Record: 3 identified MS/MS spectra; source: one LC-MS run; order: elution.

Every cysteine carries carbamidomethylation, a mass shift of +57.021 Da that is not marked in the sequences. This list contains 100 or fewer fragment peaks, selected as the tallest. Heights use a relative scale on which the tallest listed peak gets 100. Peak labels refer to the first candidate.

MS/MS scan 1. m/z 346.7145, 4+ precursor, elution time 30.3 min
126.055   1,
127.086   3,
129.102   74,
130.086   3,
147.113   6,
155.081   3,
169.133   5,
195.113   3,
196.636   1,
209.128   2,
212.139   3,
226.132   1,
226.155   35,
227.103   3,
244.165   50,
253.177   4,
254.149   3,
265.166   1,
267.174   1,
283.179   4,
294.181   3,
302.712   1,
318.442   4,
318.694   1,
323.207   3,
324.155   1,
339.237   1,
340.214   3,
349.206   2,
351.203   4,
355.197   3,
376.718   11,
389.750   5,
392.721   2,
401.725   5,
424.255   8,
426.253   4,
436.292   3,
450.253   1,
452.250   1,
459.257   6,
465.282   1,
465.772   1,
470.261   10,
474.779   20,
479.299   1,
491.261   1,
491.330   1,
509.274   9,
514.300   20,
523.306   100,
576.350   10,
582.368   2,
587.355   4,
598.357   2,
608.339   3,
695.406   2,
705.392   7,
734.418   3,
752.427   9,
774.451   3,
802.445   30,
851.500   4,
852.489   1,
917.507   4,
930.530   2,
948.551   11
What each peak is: [(147.113, "y1 +K"), (244.165, "y2 +P"), (470.261, "y4 +PE"), (598.357, "y5 +K"), (695.406, "y6 +P"), (752.427, "y7 +G"), (376.718, "y7^2"), (851.500, "y8 +V"), (426.253, "y8^2"), (948.551, "y9 +P"), (474.779, "y9^2"), (523.306, "y10^2 +P"), (349.206, "y10^3"), (587.355, "y11^2 +K"), (294.181, "y11^4"), (424.255, "y12^3 +P"), (318.442, "y12^4"), (339.237, "b3 +LPK"), (436.292, "b4 +P"), (267.174, "b5^2 +P"), (129.102, "y1-18"), (130.086, "y1-17"), (226.155, "y2-18"), (355.197, "y3-18"), (452.250, "y4-18"), (734.418, "y7-18"), (465.772, "y9-18^2"), (514.300, "y10-18^2"), (127.086, "GP-28 internal"), (155.081, "GP internal"), (195.113, "PP internal"), (227.103, "PE internal"), (254.149, "PVG internal"), (323.207, "PKP internal"), (324.155, "PEP internal"), (351.203, "PPVG internal"), (479.299, "PVGPK internal"), (576.350, "PKPPVG internal"), (318.694, "y12^4 isotope")]
Suggested sequence: LPKPPVGPKPEPK [0.99]
Calculated monoisotopic mass: 1382.8286 Da | Species: Homo sapiens

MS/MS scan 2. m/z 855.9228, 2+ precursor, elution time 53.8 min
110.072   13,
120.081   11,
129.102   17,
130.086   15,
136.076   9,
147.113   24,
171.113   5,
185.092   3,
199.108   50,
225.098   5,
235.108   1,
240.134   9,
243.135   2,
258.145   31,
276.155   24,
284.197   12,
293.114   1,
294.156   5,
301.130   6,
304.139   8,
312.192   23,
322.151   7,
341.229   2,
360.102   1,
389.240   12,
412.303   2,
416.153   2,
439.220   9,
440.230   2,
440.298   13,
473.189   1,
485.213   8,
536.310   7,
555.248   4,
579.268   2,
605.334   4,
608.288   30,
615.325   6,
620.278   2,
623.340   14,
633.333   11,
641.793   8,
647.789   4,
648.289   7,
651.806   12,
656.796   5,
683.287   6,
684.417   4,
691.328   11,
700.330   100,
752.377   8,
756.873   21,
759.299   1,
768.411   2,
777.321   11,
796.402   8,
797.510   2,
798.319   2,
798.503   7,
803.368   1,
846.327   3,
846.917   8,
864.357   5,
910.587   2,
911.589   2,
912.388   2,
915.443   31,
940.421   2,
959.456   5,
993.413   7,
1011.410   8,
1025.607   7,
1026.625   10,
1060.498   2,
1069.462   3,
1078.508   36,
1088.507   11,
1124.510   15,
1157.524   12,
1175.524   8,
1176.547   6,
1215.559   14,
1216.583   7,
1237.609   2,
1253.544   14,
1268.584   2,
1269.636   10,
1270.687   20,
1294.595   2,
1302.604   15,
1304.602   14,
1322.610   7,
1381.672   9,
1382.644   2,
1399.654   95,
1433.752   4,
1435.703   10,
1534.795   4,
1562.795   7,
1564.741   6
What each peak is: [(147.113, "y1 +K"), (276.155, "y2 +E"), (389.240, "y3 +L"), (536.310, "y4 +F"), (623.340, "y5 +S"), (752.377, "y6 +E"), (915.443, "y7 +Y"), (1078.508, "y8 +Y"), (1215.559, "y9 +H"), (608.288, "y9^2"), (1302.604, "y10 +S"), (651.806, "y10^2"), (1399.654, "y11 +P"), (700.330, "y11^2"), (756.873, "y12^2 +L"), (199.108, "b2 +[+42.0106]-GV"), (312.192, "b3 +L"), (633.333, "b6 +PSH"), (796.402, "b7 +Y"), (959.456, "b8 +Y"), (1088.507, "b9 +E"), (1175.524, "b10 +S"), (1322.610, "b11 +F"), (1435.703, "b12 +L"), (1564.741, "b13 +E"), (129.102, "y1-18"), (130.086, "y1-17"), (258.145, "y2-18"), (605.334, "y5-18"), (1060.498, "y8-18"), (1382.644, "y11-17"), (691.328, "y11-18^2"), (615.325, "b6-18"), (1157.524, "b10-18"), (579.268, "b10-18^2"), (1304.602, "b11-18"), (171.113, "a2"), (284.197, "a3"), (846.917, "parent-18^2"), (185.092, "PS internal"), (225.098, "SH internal"), (235.108, "SF internal"), (243.135, "LE internal"), (293.114, "YE internal"), (301.130, "HY internal"), (304.139, "PSH-18 internal"), (322.151, "PSH internal"), (485.213, "PSHY internal"), (777.321, "PSHYYE internal"), (110.072, "H immonium"), (120.081, "F immonium"), (136.076, "Y immonium")]
Suggested sequence: [+42.0106]-GVLPSHYYESFLEK [0.99]
Calculated monoisotopic mass: 1709.8301 Da | Species: Homo sapiens

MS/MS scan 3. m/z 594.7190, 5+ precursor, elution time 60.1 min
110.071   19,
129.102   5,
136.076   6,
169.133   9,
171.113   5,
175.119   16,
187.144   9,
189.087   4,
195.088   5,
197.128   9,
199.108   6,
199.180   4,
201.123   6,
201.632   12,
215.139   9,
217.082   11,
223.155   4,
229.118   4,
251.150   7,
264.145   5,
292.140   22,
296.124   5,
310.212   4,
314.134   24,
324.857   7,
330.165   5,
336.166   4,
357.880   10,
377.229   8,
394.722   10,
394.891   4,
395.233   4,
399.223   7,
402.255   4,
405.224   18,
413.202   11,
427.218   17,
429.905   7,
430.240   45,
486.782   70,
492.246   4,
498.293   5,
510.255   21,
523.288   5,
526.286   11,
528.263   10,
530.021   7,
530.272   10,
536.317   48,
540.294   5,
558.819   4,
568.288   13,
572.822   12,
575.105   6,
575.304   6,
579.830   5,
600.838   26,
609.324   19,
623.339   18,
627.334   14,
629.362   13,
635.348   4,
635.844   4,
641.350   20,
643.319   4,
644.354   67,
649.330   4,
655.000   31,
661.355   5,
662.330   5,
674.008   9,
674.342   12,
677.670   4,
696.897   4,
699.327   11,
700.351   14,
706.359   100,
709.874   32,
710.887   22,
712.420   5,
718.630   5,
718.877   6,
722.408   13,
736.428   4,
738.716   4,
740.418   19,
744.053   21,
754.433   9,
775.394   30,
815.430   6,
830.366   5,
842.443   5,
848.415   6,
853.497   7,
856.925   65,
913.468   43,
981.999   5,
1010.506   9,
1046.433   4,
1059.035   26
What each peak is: [(175.119, "y1 +R"), (402.255, "y3 +AR"), (201.632, "y3^2"), (394.722, "y6^2 +KEE"), (430.240, "y7^2 +A"), (486.782, "y8^2 +L"), (324.857, "y8^3"), (536.317, "y9^2 +V"), (357.880, "y9^3"), (600.838, "y10^2 +E"), (644.354, "y11^2 +S"), (429.905, "y11^3"), (709.874, "y12^2 +M"), (775.394, "y13^2 +M"), (856.925, "y14^2 +Y"), (913.468, "y15^2 +L"), (981.999, "y16^2 +H"), (655.000, "y16^3"), (1010.506, "y17^2 +G"), (674.008, "y17^3"), (1059.035, "y18^2 +P"), (706.359, "y18^3"), (744.053, "y19^3 +L"), (815.430, "y21^3 +TL"), (197.128, "b2 +VP"), (413.202, "b4 +TD"), (526.286, "b5 +L"), (627.334, "b6 +T"), (740.418, "b7 +L"), (853.497, "b8 +L"), (572.822, "b11^2 +PGH"), (629.362, "b12^2 +L"), (643.319, "y5-17"), (842.443, "y7-17"), (635.348, "y11-18^2"), (635.844, "y11-17^2"), (848.415, "y14-17^2"), (722.408, "b7-18"), (169.133, "a2"), (498.293, "a5"), (712.420, "a7"), (171.113, "PT-28 internal"), (187.144, "LT-28 internal"), (189.087, "TD-28 internal"), (195.088, "GH internal"), (199.108, "PT internal"), (201.123, "DL-28 internal"), (215.139, "LT internal"), (217.082, "TD internal"), (223.155, "HL-28 internal"), (229.118, "DL internal"), (251.150, "HL internal"), (292.140, "PGH internal"), (296.124, "PTD-18 internal"), (314.134, "PTD internal"), (330.165, "TDL internal"), (405.224, "LPGH internal"), (427.218, "PTDL internal"), (528.263, "PTDLT internal"), (568.288, "PGHLY internal"), (641.350, "PTDLTL internal"), (699.327, "PGHLYM internal"), (110.071, "H immonium"), (136.076, "Y immonium"), (674.342, "y17^3 isotope")]
Suggested sequence: VPTDLTLLPGHLYMMSEVLAKEEARR [0.98]
Calculated monoisotopic mass: 2968.5514 Da | Species: Homo sapiens

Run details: The sample analysed here came from Homo sapiens. The proteins had been digested by trypsin. MS2 fragmentation method: HCD.